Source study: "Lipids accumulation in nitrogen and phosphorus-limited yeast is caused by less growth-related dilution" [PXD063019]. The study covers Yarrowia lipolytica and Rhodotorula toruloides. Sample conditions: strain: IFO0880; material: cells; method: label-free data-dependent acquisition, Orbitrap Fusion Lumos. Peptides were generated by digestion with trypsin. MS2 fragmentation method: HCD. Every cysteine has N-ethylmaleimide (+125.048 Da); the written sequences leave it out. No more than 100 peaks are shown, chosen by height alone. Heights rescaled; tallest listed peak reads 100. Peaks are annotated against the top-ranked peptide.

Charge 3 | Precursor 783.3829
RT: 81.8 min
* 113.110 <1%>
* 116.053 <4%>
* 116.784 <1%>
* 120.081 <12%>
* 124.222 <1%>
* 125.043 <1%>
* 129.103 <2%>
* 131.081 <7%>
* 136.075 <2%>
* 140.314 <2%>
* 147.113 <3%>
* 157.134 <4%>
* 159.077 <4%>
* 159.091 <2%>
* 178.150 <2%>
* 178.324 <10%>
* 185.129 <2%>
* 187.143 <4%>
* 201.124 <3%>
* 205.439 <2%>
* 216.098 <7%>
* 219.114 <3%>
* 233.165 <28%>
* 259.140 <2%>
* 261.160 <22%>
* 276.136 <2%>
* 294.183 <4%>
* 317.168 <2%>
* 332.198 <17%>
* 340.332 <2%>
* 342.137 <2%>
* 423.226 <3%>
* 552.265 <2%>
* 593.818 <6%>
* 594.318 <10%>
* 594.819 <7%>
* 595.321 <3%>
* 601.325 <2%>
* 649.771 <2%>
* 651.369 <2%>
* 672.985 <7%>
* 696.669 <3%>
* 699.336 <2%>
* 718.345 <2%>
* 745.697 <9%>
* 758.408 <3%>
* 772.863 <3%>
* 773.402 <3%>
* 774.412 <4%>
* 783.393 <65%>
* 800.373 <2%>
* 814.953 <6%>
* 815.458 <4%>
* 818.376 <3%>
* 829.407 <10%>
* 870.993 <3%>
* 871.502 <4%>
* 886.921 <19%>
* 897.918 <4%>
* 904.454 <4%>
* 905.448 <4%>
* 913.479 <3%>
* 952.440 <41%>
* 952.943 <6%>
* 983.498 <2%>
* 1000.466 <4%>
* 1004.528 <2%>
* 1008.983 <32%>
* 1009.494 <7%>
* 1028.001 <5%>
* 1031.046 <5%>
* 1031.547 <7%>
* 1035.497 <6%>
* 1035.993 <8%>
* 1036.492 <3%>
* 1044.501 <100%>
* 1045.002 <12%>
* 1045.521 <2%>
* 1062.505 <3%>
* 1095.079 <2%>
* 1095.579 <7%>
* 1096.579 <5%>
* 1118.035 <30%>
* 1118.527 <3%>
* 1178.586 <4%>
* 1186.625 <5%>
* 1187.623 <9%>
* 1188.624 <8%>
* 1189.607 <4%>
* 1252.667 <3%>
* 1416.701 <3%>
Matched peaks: 147.113: y1; 294.183: y2; 423.226: y3; 552.265: y4; 699.336: y5; 913.479: y7; 1178.586: y9; 772.863: y12++; 829.407: y13++; 886.921: y14++; 952.440: y15++; 1008.983: y16++; 672.985: y16+++; 1044.501: y17++; 696.669: y17+++; 1118.035: y18++; 745.697: y18+++; 261.160: b2; 332.198: b3; 718.345: b12++; 129.103: y1-H2O; 1000.466: y16-NH3++; 1035.497: y17-H2O++; 1035.993: y17-NH3++; 233.165: a2; 783.393: prec+++; 157.134: internal AL-CO; 185.129: internal AL; 219.114: internal FA; 120.081: F immonium; 952.943: y15++ isotope; 1009.494: y16++ isotope; 1036.492: y17-NH3++ isotope; 1045.002: y17++ isotope; 1118.527: y18++ isotope
Likeliest peptide: IFALMDLNHDHQLTFEEFK
Assignment confidence: confident
Other contenders: none
Molecular formula: C108H158N26O31S | Mass error: -1.6 ppm | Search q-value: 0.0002 | Order not fixed by the main ion series: N8-D10, H11-Q12, L13-T14